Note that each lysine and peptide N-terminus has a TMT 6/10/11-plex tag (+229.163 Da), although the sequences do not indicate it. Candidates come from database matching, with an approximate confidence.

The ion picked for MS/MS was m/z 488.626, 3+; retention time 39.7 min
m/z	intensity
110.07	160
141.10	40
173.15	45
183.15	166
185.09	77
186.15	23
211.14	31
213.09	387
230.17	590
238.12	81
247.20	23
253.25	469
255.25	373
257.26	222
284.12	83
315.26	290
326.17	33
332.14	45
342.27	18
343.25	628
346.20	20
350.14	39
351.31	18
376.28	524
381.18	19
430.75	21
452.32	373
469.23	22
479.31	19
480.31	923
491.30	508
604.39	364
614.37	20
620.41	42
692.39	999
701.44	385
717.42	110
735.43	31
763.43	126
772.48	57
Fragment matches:
ion	m/z
y1	376.28
y2	491.30
y3	604.39
y4	701.44
y5	772.48
b1	343.25
b2	480.31
b4	692.39
b5	763.43
b6 2+	430.75
a1	315.26
a2	452.32
a5	735.43
int PL-CO	183.15
int PD-CO	185.09
int PL	211.14
int PD	213.09
int PDA	284.12
int PLD	326.17
int HPD	350.14
int PDAP	381.18
Imm-H	110.07
cleaved tag	230.17
Suggested sequence: IHPDAPLDK
Estimated probability: 0.99
PTMs: only the fixed ones; Monoisotopic mass: 1462.8550 Da; Intensity explained: 81%; Bonds covered: 7 of 8; Observed mass: 1462.856 Da

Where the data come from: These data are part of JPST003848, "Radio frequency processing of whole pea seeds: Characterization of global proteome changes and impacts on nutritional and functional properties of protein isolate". This one is from Lathyrus oleraceus subsp. oleraceus. The sample: material: seed protein isolate. The digest was prepared with trypsin. Measured on Q Exactive.